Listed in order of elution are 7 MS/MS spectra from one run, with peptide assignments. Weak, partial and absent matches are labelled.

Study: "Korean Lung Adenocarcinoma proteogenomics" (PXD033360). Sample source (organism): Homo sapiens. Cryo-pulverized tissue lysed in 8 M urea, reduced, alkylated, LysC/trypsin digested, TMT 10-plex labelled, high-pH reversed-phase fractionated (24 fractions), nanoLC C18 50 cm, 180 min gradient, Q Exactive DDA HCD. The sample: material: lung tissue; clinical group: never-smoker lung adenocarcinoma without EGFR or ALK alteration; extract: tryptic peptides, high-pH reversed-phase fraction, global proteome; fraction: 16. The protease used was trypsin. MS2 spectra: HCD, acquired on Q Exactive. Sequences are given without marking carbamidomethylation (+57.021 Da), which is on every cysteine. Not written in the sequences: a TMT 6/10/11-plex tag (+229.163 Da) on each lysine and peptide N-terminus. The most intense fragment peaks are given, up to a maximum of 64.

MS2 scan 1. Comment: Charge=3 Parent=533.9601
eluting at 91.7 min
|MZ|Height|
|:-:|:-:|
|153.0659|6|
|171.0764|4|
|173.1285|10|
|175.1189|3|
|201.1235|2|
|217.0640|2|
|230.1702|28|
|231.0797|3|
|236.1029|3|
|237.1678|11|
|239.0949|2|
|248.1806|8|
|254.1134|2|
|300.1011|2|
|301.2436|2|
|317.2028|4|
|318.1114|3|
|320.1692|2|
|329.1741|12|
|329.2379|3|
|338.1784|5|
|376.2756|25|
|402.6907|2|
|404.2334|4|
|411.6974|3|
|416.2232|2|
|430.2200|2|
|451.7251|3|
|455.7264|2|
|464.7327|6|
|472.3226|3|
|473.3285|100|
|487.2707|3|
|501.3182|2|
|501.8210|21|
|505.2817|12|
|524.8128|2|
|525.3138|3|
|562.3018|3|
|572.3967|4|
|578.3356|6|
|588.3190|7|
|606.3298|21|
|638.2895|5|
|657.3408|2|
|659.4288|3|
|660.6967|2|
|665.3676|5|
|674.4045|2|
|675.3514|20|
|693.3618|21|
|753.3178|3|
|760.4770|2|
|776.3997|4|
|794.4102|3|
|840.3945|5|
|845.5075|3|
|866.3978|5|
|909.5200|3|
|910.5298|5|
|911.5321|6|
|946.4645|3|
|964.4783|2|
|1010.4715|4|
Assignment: SSTTSM[Oxidation]TSVPK (0.99)
Molecular formula: C61[13C]8H120N14[15N]2O24S
Species: Homo sapiens
Marked peaks: cleaved tag at 230.1702, y2²⁺ at 237.1678, b1 at 317.2028, y1 at 376.2756, b2 at 404.2334, y2 at 473.3285, b3-H2O at 487.2707, b3 at 505.2817, y3 at 572.3967, a4 at 578.3356, b4-H2O at 588.3190, b4 at 606.3298, y4 at 659.4288, a5 at 665.3676, b5-H2O at 675.3514, b5 at 693.3618, y5 at 760.4770, b6-CH4SO at 776.3997, b6 at 840.3945, b8-CH4SO at 964.4783, b8-H2O at 1010.4715

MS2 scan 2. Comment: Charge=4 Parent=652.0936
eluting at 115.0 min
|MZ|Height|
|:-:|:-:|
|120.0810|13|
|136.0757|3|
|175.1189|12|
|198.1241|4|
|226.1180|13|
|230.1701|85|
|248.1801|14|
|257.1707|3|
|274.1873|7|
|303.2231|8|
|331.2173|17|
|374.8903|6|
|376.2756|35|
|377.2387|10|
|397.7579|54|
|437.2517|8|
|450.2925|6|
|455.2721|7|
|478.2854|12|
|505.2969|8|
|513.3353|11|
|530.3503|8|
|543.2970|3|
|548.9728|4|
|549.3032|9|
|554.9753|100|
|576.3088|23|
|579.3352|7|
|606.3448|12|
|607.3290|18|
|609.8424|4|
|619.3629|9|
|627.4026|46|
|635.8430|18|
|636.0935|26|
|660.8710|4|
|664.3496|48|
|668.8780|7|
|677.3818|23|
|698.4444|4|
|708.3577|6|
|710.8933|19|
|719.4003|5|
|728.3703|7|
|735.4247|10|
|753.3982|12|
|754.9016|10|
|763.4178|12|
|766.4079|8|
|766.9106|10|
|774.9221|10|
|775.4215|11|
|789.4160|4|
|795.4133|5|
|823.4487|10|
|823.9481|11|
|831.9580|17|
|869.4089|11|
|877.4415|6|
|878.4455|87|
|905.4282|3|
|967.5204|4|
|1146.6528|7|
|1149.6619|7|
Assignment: TFEGVDPQTTSM[Oxidation]RDVYRK picked at isotope +1 (0.85); alternatively TFEGVDP[Oxidation]QTTSMRDVYRK picked at isotope +1 (0.15)
Same sequence; the site is what is uncertain.
Molecular formula: C107[13C]8H184N28[15N]2O36S
Species: Homo sapiens
Marked peaks for the leading candidate: imm(F) at 120.0810, imm(Y) at 136.0757, cleaved tag at 230.1701, a1 at 303.2231, b1 at 331.2173, y1 at 376.2756, y4²⁺ at 397.7579, a2 at 450.2925, y5²⁺ at 455.2721, b2 at 478.2854, y12³⁺ at 576.3088, a3 at 579.3352, b3 at 607.3290, precursor-CH4SO⁴⁺ at 635.8430, precursor-CH4SO⁴⁺ iso1 at 636.0935, b4 at 664.3496, a5 at 735.4247, b5 at 763.4178, b6 at 878.4455

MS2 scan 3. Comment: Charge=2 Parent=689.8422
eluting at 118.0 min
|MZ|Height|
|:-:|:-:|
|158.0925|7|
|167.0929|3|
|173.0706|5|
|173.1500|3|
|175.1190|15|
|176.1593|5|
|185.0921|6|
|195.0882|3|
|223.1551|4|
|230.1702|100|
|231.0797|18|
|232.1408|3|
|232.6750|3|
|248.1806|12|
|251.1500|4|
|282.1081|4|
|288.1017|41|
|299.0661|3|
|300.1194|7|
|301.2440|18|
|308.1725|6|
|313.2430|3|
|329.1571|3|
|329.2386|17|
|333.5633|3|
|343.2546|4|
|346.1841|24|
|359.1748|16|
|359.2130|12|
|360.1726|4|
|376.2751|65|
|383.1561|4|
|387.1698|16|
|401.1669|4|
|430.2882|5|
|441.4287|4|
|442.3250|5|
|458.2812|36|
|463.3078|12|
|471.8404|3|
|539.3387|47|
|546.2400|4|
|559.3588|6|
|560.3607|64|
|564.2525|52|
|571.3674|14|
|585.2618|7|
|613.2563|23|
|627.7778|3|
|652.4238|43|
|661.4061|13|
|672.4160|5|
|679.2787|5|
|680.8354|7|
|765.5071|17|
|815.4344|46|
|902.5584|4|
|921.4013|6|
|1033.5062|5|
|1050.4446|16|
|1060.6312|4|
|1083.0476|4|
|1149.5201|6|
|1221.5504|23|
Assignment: VELEDW[Dioxidation]NGR (0.90)
Molecular formula: C56[13C]4H92N15[15N]O21
Species: Homo sapiens
Marked peaks: y1-NH3 at 158.0925, y1 at 175.1190, cleaved tag at 230.1702, y2 at 232.1408, a1 at 301.2440, y3-NH3 at 329.1571, b1 at 329.2386, y3 at 346.1841, a2 at 430.2882, b2 at 458.2812, y4-H2O at 546.2400, y4 at 564.2525, b3 at 571.3674, y5 at 679.2787, precursor-H2O²⁺ at 680.8354, b5 at 815.4344, y7 at 921.4013, b6 at 1033.5062, y8 at 1050.4446

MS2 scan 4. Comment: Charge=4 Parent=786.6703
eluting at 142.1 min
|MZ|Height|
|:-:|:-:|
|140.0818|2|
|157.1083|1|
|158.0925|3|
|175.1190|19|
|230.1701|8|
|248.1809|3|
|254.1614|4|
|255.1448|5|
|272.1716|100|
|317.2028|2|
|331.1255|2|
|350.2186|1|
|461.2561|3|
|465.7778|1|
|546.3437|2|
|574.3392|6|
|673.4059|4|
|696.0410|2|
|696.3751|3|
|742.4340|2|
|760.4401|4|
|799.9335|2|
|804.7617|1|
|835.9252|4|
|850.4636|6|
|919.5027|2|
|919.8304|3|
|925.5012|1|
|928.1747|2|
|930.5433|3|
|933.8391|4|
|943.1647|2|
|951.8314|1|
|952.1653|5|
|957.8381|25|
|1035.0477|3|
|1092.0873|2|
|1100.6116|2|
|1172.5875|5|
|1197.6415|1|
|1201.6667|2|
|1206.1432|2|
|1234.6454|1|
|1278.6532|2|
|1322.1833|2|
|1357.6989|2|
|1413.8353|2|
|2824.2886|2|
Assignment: SSGIVSLGVGDRNIDRTELQTITNDPR picked at isotope +1 (0.35); alternatively SSGIVSLGVGDRNIDRTELQTITN[Deamidated]DPR (0.30); alternatively SSGIVSLGVGDRNIDRTELQ[Deamidated]TITNDPR (0.15)
Marked peaks for the leading candidate: y1-H2O at 157.1083, y1-NH3 at 158.0925, y1 at 175.1190, cleaved tag at 230.1701, y2-H2O at 254.1614, y2-NH3 at 255.1448, y2 at 272.1716, b1 at 317.2028, TND internal at 331.1255, b3 at 461.2561, a4 at 546.3437, b4 at 574.3392, b5 at 673.4059, b18³⁺ at 696.0410, b18³⁺ iso1 at 696.3751, b6-H2O at 742.4340, b6 at 760.4401, b15²⁺ at 850.4636, b24³⁺ at 919.5027, b24³⁺ iso1 at 919.8304, b8 at 930.5433, b25³⁺ at 957.8381, b18-NH3²⁺ at 1035.0477, b11 at 1201.6667, b21-NH3²⁺ at 1206.1432

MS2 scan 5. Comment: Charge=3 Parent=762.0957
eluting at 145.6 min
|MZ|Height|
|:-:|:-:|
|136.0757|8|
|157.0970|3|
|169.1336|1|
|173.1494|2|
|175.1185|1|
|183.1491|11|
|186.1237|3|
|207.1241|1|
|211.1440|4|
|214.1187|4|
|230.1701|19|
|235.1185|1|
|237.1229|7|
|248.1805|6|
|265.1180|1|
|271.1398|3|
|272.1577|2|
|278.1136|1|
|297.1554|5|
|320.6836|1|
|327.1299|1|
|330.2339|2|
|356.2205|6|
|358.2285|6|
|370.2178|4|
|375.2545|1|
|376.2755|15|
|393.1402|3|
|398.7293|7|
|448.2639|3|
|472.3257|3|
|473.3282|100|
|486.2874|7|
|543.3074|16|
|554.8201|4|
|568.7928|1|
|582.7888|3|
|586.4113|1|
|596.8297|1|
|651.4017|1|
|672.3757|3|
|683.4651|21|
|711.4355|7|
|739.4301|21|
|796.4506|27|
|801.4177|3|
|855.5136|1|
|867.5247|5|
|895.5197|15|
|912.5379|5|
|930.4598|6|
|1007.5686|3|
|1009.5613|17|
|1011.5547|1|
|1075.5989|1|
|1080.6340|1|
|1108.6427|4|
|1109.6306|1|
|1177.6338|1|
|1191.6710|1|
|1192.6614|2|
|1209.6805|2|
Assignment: QQGPVGVNVTYGGDPIPK (0.99)
Molecular formula: C97[13C]8H168N24[15N]2O30
Species: Homo sapiens
Marked peaks: imm(Y) at 136.0757, VG internal at 157.0970, PI-CO internal at 183.1491, VN-CO internal at 186.1237, PI internal at 211.1440, VN internal at 214.1187, cleaved tag at 230.1701, TY-CO internal at 237.1229, TY internal at 265.1180, GVN internal at 271.1398, YGG internal at 278.1136, GGDP internal at 327.1299, a1 at 330.2339, b1 at 358.2285, y1 at 376.2755, YGGD internal at 393.1402, y2 at 473.3282, b2 at 486.2874, b3 at 543.3074, y3 at 586.4113, y4 at 683.4651, a5 at 711.4355, b5 at 739.4301, b6 at 796.4506, y6 at 855.5136, a7 at 867.5247, b7 at 895.5197, y7 at 912.5379, b8 at 1009.5613, y8 at 1075.5989, b10-H2O at 1191.6710, b10-NH3 at 1192.6614, b10 at 1209.6805

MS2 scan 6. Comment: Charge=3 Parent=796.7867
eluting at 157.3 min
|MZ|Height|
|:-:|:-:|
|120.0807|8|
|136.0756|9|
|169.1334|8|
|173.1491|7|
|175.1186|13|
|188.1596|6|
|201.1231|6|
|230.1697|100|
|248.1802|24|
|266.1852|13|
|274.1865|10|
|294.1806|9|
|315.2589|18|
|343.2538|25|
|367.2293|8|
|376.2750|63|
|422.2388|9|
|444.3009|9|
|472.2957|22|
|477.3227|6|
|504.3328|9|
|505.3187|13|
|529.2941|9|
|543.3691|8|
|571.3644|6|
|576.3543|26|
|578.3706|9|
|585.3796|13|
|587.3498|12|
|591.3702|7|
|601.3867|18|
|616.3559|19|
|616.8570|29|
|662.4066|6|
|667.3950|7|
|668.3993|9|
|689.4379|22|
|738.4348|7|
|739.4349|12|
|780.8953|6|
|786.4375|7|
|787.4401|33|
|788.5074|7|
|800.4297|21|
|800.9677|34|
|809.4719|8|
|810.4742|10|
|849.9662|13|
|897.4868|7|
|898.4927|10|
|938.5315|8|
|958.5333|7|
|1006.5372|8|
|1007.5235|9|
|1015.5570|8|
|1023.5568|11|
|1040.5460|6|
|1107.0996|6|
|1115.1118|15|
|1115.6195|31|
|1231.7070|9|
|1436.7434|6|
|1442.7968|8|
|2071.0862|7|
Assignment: LELSDNRVSGGLEVLAEK picked at isotope +1 (0.99)
Molecular formula: C98[13C]8H181N25[15N]2O34
Species: Homo sapiens
Marked peaks: LS internal at 201.1231, cleaved tag at 230.1697, a1 at 315.2589, b1 at 343.2538, y1 at 376.2750, a2 at 444.3009, b2 at 472.2957, y2 at 505.3187, b7²⁺ at 529.2941, y3 at 576.3543, b3 at 585.3796, y10²⁺ at 616.3559, y10²⁺ iso1 at 616.8570, y4 at 689.4379, b5 at 787.4401, y5 at 788.5074, b13²⁺ at 800.4297, y13²⁺ at 800.9677, b14²⁺ at 849.9662, y16²⁺ at 958.5333, b17²⁺ at 1006.5372, b7-NH3 at 1040.5460, y10 at 1231.7070

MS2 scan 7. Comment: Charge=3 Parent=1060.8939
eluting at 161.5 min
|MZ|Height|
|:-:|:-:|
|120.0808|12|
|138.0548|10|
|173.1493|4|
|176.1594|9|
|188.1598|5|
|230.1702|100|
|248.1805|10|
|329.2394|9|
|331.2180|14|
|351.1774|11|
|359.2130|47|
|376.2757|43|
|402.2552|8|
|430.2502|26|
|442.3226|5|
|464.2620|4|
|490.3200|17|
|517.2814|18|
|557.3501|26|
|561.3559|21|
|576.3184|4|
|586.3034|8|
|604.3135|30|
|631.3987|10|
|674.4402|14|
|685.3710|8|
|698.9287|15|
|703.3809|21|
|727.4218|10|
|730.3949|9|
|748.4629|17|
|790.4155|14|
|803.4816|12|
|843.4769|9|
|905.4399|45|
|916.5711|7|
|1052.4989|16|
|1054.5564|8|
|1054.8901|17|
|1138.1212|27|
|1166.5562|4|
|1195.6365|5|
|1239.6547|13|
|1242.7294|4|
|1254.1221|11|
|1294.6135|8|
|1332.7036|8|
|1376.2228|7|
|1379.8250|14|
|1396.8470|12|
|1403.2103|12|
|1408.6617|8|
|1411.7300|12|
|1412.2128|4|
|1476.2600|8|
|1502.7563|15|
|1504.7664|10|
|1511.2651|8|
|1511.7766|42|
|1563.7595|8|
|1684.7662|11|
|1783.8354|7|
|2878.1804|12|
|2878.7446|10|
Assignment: EASSVSDFNQNFEVPNRIIEIANK picked at isotope +1 (0.98)
Molecular formula: C134[13C]8H225N35[15N]2O45
Species: Homo sapiens
Marked peaks: imm(F) at 120.0808, cleaved tag at 230.1702, a1 at 331.2180, b1 at 359.2130, y1 at 376.2757, a2 at 402.2552, b2 at 430.2502, y2 at 490.3200, b3 at 517.2814, y3 at 561.3559, a4 at 576.3184, b4-H2O at 586.3034, b4 at 604.3135, y4 at 674.4402, b5-H2O at 685.3710, y10²⁺ at 698.9287, b5 at 703.3809, y11²⁺ at 748.4629, b6 at 790.4155, y5 at 803.4816, b7 at 905.4399, y6 at 916.5711, precursor-H2O³⁺ at 1054.5564, precursor-NH3³⁺ at 1054.8901, y17²⁺ at 1138.1212, b9 at 1166.5562, y18²⁺ at 1195.6365, b10 at 1294.6135, y10-NH3 at 1379.8250, y10 at 1396.8470, b11 at 1408.6617, b13 at 1684.7662, b14 at 1783.8354